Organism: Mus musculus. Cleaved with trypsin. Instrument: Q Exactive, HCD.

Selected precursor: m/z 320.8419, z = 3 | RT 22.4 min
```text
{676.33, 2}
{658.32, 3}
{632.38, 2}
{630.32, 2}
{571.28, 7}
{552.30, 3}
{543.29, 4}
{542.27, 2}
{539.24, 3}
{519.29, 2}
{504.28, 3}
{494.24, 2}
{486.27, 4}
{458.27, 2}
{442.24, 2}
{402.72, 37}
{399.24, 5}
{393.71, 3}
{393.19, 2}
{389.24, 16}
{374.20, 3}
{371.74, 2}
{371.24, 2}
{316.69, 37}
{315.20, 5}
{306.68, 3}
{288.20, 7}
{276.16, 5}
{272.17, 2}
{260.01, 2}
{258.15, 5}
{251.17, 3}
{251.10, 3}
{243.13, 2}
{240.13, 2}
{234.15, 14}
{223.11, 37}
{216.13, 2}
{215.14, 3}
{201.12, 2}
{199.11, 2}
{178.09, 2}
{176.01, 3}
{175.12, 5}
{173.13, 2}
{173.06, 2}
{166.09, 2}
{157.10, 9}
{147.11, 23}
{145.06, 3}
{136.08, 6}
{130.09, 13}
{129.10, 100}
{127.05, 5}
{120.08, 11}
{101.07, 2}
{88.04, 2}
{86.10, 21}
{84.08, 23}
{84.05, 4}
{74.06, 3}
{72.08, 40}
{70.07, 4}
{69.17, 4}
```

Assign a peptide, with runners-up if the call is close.
#1 GVGDLRESK: 0.99

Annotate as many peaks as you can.
147.11 y(1); 74.06 y(1)++; 234.15 y(2); 519.29 y(4); 632.38 y(5); 316.69 y(5)++; 374.20 y(6)++; 402.72 y(7)++; 157.10 b(2); 130.09 y(1)-NH3; 216.13 y(2)-H2O; 393.71 y(7)-H2O++; 129.10 a(2); 145.06 internal-GD-CO; 173.06 internal-GD; 399.24 internal-LRE; 486.27 internal-LRES; 72.08 immonium V; 84.05 immonium E-H2O; 84.08 immonium K-NH3; 86.10 immonium L/I; 88.04 immonium D

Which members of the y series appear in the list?
y1, y2, y4, y5, y6 and y7.